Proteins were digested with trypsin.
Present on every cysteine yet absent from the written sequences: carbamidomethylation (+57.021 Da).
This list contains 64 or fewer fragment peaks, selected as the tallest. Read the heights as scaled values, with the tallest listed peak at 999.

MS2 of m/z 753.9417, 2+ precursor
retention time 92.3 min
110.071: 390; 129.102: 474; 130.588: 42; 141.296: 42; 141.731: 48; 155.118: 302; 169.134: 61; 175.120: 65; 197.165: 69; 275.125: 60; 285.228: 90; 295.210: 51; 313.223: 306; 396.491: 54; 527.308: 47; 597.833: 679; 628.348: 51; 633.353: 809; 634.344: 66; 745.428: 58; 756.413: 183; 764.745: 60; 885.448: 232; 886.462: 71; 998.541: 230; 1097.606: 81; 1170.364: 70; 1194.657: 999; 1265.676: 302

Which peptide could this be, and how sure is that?
  KIAPVIEQTSHKR: very high, 99%

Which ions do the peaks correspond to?
* 1194.657 = y10
* 633.353 = y11++
* 597.833 = y10++
* 110.071 = imm(H)
* 313.223 = b3
* 1265.676 = y11
* 885.448 = y7
* 998.541 = y8
* 756.413 = y6
* 285.228 = a3
* 1097.606 = y9
* 175.120 = y1
* 745.428 = parent-NH3++
* 295.210 = b3-H2O
* 628.348 = y5
* 527.308 = y4